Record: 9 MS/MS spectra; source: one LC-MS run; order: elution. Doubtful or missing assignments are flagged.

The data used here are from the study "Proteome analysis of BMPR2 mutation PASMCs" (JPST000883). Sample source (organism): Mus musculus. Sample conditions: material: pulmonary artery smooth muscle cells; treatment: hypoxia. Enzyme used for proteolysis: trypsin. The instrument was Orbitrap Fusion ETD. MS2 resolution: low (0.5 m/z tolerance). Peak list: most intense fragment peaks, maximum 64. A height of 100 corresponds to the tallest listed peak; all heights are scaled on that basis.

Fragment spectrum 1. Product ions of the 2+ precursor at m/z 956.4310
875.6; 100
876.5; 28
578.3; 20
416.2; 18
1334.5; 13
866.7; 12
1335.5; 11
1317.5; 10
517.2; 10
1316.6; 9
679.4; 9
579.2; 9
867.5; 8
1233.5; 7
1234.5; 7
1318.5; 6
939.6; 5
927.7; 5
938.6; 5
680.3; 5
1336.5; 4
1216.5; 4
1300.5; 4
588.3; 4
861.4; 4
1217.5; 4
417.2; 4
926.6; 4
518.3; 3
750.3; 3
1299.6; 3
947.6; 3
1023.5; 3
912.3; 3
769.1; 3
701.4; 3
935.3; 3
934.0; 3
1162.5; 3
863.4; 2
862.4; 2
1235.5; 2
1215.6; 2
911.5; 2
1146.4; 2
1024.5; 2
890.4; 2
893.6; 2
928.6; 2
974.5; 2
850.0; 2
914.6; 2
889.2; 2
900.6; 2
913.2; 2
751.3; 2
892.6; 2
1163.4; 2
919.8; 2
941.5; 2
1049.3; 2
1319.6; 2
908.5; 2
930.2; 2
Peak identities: none made
Putative peptide: no peptide assigned

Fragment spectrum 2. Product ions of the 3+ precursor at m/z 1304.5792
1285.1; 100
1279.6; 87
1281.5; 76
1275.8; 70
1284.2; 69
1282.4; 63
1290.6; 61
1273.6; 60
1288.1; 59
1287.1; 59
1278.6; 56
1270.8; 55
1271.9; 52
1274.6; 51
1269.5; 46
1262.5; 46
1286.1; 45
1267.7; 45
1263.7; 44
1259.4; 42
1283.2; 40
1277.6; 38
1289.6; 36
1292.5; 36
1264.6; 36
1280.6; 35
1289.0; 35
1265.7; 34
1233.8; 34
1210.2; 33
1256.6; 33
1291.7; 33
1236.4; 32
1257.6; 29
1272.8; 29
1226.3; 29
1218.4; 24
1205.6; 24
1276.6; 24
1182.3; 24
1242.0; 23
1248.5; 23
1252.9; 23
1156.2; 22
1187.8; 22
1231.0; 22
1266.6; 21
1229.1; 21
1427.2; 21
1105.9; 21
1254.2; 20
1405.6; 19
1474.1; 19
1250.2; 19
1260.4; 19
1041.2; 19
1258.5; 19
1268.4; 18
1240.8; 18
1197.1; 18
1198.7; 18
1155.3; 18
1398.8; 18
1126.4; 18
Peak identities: none made
Putative peptide: unknown

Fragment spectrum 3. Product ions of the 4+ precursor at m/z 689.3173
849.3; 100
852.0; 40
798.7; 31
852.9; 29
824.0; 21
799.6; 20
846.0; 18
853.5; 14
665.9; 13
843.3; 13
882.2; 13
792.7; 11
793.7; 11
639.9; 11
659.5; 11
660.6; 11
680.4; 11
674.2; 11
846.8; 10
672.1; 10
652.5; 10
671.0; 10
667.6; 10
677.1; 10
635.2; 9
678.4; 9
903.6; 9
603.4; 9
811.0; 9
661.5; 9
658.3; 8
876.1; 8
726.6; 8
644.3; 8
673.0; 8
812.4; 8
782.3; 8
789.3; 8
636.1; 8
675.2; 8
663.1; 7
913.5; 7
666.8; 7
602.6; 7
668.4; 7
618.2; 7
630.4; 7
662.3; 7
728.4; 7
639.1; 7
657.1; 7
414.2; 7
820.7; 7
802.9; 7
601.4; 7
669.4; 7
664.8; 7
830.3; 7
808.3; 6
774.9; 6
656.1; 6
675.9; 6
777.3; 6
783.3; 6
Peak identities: none made
Putative peptide: unassigned

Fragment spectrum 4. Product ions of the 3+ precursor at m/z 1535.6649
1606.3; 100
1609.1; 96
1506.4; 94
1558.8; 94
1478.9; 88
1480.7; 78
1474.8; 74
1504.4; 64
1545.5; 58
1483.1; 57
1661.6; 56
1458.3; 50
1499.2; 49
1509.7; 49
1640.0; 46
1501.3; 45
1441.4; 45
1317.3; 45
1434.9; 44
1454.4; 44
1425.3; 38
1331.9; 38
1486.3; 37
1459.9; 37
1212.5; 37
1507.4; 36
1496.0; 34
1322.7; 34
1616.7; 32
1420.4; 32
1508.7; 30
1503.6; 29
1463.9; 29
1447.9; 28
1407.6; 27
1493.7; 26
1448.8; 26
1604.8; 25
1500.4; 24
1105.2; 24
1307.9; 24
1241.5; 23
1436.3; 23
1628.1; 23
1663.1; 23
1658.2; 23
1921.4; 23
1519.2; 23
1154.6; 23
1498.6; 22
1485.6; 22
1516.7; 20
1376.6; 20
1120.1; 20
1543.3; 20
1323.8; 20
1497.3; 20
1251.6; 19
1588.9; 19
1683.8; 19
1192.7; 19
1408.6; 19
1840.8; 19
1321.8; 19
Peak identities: none made
Putative peptide: no reliable match

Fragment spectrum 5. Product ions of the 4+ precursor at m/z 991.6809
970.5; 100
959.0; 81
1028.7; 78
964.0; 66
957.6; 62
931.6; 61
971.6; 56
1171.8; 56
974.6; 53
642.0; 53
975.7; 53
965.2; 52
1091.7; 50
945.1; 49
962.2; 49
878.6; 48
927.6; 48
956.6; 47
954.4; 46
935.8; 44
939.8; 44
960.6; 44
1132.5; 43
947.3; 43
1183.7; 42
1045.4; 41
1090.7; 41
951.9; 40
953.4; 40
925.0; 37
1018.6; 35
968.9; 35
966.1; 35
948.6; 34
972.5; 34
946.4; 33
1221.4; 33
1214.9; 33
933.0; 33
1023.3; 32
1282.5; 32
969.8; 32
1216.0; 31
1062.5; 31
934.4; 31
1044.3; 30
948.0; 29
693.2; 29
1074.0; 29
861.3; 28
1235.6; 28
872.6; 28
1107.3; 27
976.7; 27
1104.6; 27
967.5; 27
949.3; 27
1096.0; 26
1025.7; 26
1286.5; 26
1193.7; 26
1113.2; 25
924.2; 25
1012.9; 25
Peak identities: none made
Putative peptide: none found

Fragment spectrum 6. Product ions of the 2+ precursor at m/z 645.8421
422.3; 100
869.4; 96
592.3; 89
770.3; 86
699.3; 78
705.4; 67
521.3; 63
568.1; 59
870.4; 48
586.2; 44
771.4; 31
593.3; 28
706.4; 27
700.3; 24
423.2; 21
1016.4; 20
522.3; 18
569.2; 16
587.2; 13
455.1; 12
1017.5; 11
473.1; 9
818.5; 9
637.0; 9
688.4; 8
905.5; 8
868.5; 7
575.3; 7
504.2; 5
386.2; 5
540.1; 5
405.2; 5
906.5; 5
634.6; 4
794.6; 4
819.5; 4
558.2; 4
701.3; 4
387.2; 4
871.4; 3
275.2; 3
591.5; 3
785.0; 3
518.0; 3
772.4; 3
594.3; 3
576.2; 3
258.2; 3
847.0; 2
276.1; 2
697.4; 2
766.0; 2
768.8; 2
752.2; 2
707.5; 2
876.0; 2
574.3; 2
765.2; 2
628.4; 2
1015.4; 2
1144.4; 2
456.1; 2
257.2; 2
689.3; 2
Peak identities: none made
Putative peptide: no reliable match

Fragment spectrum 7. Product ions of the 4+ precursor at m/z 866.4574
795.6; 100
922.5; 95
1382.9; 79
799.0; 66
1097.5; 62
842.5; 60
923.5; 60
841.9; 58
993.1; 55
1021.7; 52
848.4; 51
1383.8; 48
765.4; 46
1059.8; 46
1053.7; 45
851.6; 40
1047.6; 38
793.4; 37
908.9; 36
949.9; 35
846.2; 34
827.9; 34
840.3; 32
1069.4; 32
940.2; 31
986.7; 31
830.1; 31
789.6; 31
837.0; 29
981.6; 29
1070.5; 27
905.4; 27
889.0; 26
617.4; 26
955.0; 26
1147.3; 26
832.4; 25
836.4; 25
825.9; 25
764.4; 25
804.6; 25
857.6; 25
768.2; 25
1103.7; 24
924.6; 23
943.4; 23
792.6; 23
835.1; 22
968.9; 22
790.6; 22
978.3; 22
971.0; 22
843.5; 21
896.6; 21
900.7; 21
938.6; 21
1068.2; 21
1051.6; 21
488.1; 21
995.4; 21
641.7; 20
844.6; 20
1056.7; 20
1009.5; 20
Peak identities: y_4+ 488.1, y_5+ +E 617.4, y_6+ +F 764.4, y_8+ +GT 922.5, y_9+ +F 1069.4, y_25++ 1382.9, b_12++ 641.7, b_19++ 1047.6, b_21++ +QA 1147.3, b_21+++ 765.4, b_22+++ +T 799.0, b_25+++ +FGT 900.7, b_28+++ +FES 1021.7, y_8-NH3+ 905.4, y_9-H2O+ 1051.6, b_17-H2O++ 938.6, y_8+ isotope 923.5, y_9+ isotope 1070.5
Putative peptide: QRDELGQGLQGVEQKVQSLQATFGTFESLLR - 0.90
Mods: none
Elemental formula: C150H244N44O50
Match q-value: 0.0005

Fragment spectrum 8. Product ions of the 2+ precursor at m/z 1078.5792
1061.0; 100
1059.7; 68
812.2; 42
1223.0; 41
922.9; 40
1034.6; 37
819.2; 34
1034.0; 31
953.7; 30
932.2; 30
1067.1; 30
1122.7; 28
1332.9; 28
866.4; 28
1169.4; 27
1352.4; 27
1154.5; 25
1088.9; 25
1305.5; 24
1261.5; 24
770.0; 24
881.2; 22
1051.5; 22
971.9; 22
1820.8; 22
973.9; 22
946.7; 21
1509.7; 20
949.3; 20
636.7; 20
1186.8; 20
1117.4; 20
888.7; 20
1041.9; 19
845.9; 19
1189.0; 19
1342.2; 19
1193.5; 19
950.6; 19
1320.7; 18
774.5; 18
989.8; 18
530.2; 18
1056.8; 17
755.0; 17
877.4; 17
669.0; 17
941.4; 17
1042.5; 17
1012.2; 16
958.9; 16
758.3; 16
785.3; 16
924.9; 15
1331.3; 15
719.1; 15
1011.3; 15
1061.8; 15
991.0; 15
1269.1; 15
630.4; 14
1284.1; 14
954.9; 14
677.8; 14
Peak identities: none made
Putative peptide: no reliable match

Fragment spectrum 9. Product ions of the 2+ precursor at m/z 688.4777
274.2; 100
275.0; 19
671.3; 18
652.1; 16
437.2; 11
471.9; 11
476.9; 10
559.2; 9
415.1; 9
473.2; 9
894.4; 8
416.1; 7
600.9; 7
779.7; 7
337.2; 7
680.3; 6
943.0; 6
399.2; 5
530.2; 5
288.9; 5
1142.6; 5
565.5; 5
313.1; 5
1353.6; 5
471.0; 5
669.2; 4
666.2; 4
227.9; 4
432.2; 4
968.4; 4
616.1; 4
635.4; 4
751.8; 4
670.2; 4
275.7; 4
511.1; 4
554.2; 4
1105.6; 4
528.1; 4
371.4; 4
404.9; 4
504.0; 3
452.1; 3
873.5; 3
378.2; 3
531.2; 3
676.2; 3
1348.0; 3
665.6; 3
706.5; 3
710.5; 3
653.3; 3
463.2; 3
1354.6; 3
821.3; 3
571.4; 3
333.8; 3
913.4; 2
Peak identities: none made
Putative peptide: no confident match